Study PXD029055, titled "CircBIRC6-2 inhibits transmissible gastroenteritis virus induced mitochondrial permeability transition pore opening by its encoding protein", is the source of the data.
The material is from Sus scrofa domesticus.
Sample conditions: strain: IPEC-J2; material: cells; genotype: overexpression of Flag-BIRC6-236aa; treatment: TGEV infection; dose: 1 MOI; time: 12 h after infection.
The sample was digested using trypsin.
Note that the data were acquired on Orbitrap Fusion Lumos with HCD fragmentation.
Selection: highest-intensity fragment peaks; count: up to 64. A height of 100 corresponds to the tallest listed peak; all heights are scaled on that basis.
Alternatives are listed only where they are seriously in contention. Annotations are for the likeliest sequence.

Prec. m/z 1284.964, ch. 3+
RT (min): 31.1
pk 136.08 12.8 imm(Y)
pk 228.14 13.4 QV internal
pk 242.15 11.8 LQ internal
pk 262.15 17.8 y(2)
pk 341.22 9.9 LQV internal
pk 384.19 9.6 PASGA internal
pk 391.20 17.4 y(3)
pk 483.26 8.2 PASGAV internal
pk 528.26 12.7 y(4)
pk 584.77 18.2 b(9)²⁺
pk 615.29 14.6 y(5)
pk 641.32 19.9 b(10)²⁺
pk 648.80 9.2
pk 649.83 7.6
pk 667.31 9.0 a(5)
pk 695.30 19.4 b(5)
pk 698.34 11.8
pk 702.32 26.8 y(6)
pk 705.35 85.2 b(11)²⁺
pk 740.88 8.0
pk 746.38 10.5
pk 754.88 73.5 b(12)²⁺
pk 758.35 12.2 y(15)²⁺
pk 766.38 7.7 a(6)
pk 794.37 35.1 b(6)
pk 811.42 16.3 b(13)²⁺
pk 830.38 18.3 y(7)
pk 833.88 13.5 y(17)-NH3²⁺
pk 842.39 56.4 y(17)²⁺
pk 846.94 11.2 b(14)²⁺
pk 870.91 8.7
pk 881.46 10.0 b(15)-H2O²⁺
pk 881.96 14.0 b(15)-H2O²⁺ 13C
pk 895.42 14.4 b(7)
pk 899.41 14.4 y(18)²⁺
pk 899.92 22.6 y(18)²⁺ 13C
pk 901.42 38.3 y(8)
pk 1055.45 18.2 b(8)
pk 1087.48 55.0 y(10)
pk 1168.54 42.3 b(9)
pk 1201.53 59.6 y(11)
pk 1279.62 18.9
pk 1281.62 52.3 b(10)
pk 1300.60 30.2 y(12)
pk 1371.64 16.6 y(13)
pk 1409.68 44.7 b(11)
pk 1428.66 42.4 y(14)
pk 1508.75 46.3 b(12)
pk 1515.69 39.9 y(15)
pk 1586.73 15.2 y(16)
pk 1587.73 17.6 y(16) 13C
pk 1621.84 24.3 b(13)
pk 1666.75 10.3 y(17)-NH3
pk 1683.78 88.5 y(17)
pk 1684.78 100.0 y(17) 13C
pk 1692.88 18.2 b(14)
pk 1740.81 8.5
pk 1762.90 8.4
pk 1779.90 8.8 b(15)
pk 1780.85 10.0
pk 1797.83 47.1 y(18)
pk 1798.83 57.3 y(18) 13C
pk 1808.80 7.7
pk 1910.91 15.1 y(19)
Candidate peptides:
1. LEEEH[+57.0215]VTC[+57.0215]LLQVLASYINPASGAVNGEAQSSHESR	0.25
2. LEE[+57.0215]EHVTC[+57.0215]LLQVLASYINPASGAVNGEAQSSHESR	0.15
3. LE[+57.0215]EEHVTC[+57.0215]LLQVLASYINPASGAVNGEAQSSHESR	0.15
4. LEEE[+57.0215]HVTC[+57.0215]LLQVLASYINPASGAVNGEAQSSHESR	0.15
Measured neutral mass: 3851.870 Da